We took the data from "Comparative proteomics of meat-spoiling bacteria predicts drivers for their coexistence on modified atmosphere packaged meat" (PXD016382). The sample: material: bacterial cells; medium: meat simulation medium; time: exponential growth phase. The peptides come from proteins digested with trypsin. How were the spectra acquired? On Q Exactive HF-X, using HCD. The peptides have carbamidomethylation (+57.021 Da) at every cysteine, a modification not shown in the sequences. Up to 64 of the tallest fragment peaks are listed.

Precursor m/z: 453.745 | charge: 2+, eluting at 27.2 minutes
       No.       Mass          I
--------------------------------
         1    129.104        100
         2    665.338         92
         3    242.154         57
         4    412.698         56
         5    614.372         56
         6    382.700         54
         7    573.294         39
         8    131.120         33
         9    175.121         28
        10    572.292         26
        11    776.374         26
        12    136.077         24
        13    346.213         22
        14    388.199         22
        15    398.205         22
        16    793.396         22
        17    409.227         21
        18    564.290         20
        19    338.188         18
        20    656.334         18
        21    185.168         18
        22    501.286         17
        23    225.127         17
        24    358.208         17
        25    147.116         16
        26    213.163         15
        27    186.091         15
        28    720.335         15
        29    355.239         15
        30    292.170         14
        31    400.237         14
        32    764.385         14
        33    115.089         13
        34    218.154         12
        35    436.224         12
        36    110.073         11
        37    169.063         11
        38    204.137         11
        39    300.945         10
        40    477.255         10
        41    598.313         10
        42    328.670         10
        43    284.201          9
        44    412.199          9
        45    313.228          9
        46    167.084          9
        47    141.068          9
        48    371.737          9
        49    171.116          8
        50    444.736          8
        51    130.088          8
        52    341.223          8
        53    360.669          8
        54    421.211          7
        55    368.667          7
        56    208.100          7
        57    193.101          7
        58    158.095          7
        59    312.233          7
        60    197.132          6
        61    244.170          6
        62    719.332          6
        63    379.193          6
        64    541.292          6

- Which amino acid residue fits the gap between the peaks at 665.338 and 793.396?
  The difference is 128.058, which corresponds to glutamine (Q), residue mass 128.059.

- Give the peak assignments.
    147.116 y1
  218.154 y2
  346.213 y4
  477.255 y5
  564.290 y6
  665.338 y7
  793.396 y8
  242.154 b2
  129.104 y1-H2O
  130.088 y1-NH3
  776.374 y8-NH3
  388.199 y8-H2O++
  225.127 b2-NH3
  444.736 precursor-H2O++

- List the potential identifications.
  IQTSMGAAK (99%)

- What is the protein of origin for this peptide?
  Fructose-1,6-bisphosphate aldolase, class II (fba, A0A2R7ZQQ4, Carnobacterium divergens), residues 47 to 55 (shared; other genes: 3).

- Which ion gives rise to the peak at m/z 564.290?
  m/z 564.290: y6, the last 6 residues (SMGAAK), charge 1+.

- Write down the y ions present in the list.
  y1, y2, y4, y5, y6, y7 and y8.

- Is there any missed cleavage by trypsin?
  Missed sites: 0.